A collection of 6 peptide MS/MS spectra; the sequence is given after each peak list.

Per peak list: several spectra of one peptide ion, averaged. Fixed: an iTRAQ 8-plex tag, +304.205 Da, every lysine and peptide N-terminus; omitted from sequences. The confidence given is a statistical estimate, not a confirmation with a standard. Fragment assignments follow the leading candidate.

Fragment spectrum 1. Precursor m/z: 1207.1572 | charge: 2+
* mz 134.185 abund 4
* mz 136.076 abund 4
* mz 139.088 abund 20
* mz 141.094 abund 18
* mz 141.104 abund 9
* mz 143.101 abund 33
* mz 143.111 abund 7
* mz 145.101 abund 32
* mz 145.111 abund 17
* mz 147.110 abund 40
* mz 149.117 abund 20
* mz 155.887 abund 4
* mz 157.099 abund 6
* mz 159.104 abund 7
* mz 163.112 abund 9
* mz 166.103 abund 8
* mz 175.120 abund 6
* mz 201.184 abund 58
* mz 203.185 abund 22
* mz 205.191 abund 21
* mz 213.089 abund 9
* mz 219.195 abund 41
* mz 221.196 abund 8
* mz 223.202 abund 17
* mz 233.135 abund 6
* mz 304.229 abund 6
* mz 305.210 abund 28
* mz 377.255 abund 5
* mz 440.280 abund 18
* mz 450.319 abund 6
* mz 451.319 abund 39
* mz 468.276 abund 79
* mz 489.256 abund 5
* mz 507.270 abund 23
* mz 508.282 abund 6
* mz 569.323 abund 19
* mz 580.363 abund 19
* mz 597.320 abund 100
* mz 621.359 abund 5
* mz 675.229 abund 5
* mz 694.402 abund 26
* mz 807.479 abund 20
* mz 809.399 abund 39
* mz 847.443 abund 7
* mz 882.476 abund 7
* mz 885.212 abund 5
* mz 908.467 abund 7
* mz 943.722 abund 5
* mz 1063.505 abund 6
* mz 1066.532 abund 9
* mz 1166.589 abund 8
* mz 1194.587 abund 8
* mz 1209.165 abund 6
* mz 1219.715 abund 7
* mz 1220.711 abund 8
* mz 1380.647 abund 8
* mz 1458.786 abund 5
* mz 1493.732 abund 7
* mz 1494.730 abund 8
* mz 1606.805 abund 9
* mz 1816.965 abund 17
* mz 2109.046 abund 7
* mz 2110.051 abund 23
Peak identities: y_1 at 451.319, y_2 at 580.363, y_3 at 694.402, y_4 at 807.479, y_8 at 1219.715, y_14 at 1816.965, b_1 at 468.276, b_2 at 597.320, b_4 at 809.399, b_5 at 908.467, b_7 at 1066.532, b_8 at 1194.587, b_10 at 1380.647, b_11 at 1493.732, b_12 at 1606.805, a_1 at 440.280, a_2 at 569.323, a_8 at 1166.589, internal PD at 213.089, imm(Y) at 136.076, whole tag at 305.210, y_8 13C at 1220.711, b_11 13C at 1494.730
Peptide call: YEPDVSAQGELILNEK
Match probability: 99%
Alternative assignments: none close
Intensity explained: 48%
Protein's organism: Escherichia coli

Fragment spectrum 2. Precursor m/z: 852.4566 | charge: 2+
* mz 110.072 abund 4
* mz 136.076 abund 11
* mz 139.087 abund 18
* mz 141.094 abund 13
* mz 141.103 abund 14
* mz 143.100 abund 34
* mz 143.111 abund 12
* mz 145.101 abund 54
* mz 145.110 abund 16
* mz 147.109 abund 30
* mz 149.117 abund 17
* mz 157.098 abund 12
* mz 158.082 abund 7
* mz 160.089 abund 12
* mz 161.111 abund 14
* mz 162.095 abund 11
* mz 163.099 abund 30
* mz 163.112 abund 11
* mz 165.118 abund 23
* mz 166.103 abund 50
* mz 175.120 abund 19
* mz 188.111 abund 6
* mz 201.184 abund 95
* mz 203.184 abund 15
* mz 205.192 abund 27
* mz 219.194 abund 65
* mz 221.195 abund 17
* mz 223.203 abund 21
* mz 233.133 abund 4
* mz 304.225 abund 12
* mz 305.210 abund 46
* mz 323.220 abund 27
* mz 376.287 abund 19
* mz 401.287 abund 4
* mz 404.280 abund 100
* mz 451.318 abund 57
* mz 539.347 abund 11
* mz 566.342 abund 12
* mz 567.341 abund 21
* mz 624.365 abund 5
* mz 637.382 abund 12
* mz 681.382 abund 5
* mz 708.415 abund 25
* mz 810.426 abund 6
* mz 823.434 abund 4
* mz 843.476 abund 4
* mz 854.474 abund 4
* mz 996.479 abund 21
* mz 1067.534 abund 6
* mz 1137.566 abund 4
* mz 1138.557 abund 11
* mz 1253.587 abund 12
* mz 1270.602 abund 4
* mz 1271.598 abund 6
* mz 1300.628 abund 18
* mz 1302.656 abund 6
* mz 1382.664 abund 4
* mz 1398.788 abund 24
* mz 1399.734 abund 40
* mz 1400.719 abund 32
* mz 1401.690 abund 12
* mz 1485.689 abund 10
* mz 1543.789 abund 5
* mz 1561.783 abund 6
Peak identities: y_1 at 451.318, y_2 at 566.342, y_3 at 637.382, y_4 at 708.415, y_5 at 823.434, y_9 at 1137.566, y_10 at 1300.628, b_1 at 404.280, b_2 at 567.341, b_3 at 624.365, b_4 at 681.382, b_5 at 810.426, b_7 at 996.479, b_8 at 1067.534, b_9 at 1138.557, b_10 at 1253.587, a_1 at 376.287, a_2 at 539.347, imm(Y) at 136.076, whole tag at 305.210
Peptide call: VYGGEADAADK
Match probability: 99%
Alternative assignments: none close
Intensity explained: 32%
Protein's organism: Escherichia coli

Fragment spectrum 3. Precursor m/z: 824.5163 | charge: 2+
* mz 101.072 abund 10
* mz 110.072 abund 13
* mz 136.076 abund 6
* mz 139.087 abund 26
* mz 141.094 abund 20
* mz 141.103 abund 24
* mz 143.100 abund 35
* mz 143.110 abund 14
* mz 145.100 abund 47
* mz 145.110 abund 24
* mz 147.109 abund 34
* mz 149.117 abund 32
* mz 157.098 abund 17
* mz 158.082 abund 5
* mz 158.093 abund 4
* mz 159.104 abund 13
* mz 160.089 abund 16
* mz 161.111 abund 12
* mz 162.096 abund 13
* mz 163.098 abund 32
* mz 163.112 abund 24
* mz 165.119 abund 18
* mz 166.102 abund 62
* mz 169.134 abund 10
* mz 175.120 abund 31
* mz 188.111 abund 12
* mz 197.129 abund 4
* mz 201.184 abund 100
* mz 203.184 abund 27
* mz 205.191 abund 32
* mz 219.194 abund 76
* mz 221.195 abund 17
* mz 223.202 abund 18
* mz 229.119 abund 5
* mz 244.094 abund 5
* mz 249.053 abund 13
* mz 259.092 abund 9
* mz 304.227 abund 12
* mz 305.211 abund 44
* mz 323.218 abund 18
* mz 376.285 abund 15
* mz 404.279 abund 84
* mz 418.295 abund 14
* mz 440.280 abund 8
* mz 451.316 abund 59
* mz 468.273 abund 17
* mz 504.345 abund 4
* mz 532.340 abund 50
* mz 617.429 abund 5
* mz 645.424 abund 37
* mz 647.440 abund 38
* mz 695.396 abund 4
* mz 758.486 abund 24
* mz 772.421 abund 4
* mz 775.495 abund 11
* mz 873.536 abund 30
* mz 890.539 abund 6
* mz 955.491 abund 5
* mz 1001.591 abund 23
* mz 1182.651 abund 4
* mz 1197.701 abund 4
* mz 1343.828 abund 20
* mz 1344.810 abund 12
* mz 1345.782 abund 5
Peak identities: y_1 at 451.316, y_3 at 647.440, y_4 at 775.495, y_5 at 890.539, b_1 at 404.279, b_2 at 532.340, b_3 at 645.424, b_5 at 873.536, b_6 at 1001.591, b_8 at 1197.701, a_1 at 376.285, a_2 at 504.345, a_3 at 617.429, imm(Q) at 101.072, whole tag at 305.211
Peptide call: VQIIDQPVK
Match probability: 99%
Alternative assignments: none close
Intensity explained: 30%
Protein's organism: Escherichia coli

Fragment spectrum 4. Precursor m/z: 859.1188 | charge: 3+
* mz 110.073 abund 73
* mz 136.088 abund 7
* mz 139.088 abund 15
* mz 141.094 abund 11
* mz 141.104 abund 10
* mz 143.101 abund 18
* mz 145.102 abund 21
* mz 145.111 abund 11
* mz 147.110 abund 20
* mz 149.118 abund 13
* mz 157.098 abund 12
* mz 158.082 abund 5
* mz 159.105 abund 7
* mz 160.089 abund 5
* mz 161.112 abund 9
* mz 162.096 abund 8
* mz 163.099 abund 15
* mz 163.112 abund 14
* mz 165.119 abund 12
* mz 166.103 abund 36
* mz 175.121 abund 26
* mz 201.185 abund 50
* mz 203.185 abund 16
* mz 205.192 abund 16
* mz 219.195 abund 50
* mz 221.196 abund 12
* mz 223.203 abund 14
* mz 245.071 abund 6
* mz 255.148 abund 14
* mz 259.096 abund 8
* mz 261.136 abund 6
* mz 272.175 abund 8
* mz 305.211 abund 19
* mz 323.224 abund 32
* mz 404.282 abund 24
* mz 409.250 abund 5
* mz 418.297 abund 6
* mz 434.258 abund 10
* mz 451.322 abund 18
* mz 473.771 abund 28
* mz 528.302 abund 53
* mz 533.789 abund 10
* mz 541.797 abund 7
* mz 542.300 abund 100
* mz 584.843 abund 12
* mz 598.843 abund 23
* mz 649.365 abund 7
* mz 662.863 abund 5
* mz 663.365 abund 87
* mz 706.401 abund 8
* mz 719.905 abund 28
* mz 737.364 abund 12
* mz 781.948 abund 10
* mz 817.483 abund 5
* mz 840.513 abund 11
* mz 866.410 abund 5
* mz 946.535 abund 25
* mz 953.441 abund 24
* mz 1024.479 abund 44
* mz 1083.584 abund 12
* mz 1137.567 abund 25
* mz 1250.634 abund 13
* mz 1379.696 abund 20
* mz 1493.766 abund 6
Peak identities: y_1 at 175.121, y_2 at 272.175, y_6 at 737.364, y_7 at 866.410, y_8 at 953.441, y_9 at 1024.479, y_10 at 1137.567, y_11 at 1250.634, y_12 at 1379.696, b_1 at 404.282, b_4 at 817.483, b_4(2+) at 409.250, b_5 at 946.535, b_5(2+) at 473.771, b_6 at 1083.584, b_6(2+) at 542.300, b_7(2+) at 598.843, b_8(2+) at 663.365, b_9(2+) at 719.905, y_2-NH3 at 255.148, b_6-NH3(2+) at 533.789, internal EE at 259.096, imm(H) at 110.073, whole tag at 305.211
Peptide call: VRQEEHIELIASENYTSPR
Match probability: 99%
Alternative assignments: none close
Intensity explained: 51%
Protein's organism: Escherichia coli

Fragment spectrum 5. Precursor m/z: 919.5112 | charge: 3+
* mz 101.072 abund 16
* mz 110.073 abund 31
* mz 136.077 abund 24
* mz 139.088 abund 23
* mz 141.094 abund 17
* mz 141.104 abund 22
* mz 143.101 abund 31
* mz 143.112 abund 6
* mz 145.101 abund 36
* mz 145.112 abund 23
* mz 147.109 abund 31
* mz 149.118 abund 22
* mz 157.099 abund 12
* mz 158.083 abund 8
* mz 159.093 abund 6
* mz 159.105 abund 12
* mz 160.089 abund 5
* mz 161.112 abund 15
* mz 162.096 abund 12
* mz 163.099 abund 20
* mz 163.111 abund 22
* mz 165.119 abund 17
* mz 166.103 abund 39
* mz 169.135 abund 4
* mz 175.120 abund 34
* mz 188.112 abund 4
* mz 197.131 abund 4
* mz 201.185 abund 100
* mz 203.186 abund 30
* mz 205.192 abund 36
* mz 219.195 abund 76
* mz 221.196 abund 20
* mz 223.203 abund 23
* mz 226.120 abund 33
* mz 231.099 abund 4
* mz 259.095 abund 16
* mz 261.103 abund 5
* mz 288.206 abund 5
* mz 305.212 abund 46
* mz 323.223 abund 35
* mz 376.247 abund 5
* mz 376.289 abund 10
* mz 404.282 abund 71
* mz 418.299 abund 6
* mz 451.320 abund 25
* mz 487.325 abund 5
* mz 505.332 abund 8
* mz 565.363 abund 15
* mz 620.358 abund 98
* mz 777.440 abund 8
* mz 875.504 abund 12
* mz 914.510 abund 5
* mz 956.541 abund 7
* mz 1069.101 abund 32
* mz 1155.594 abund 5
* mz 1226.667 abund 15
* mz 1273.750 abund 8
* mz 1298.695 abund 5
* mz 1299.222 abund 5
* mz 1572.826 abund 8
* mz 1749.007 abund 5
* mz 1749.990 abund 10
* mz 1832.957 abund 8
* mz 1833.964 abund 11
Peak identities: y_1 at 451.320, y_2 at 565.363, y_4 at 777.440, y_9 at 1273.750, y_14 at 1749.007, y_15(2+) at 956.541, y_17(2+) at 1069.101, b_1 at 404.282, b_2 at 505.332, b_3 at 620.358, b_7 at 1155.594, b_2-H2O at 487.325, a_1 at 376.289, imm(Q) at 101.072, imm(Y) at 136.077, whole tag at 305.212, y_14 13C at 1749.990
Peptide call: VTDPQYFGTGLGIAVRPDNK
Match probability: 99%
Alternative assignments: none close
Intensity explained: 30%
Protein's organism: Escherichia coli

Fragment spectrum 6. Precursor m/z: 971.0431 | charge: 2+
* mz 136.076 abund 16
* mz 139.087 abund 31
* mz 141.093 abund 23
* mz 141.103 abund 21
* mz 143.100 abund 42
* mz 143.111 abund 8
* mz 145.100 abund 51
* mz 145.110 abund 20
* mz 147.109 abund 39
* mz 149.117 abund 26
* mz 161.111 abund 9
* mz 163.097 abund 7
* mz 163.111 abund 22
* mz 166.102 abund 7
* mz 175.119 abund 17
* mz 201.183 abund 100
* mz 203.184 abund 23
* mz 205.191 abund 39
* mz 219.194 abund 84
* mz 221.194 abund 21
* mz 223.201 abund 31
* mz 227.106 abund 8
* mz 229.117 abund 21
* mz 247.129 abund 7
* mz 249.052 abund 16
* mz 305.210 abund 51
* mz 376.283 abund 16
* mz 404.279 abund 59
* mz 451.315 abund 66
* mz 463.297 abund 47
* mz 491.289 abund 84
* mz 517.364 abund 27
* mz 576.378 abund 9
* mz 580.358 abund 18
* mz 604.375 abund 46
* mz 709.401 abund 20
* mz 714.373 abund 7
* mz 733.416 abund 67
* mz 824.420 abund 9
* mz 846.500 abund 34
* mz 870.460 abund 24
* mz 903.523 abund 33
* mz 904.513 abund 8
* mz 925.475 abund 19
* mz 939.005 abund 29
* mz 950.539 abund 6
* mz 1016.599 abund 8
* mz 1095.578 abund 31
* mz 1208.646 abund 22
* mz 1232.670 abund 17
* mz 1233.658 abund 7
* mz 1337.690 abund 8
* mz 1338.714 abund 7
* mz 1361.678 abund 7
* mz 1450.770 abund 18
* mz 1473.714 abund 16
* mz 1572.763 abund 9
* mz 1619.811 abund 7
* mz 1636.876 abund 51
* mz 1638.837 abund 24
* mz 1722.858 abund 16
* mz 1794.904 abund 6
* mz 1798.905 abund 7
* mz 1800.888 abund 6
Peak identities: y_1 at 451.315, y_2 at 580.358, y_3 at 709.401, y_4 at 824.420, y_5 at 925.475, y_7 at 1095.578, y_8 at 1208.646, y_9 at 1337.690, y_10 at 1450.770, b_1 at 491.289, b_2 at 604.375, b_3 at 733.416, b_4 at 846.500, b_5 at 903.523, b_6 at 1016.599, b_8 at 1232.670, a_1 at 463.297, a_2 at 576.378, whole tag at 305.210, b_5 13C at 904.513, b_8 13C at 1233.658, y_9 13C at 1338.714
Peptide call: WLELGLTDEEK
Match probability: 99%
Alternative assignments: none close
Intensity explained: 39%
Protein's organism: Escherichia coli

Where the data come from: The sample was prepared from Escherichia coli. Fragmented using HCD.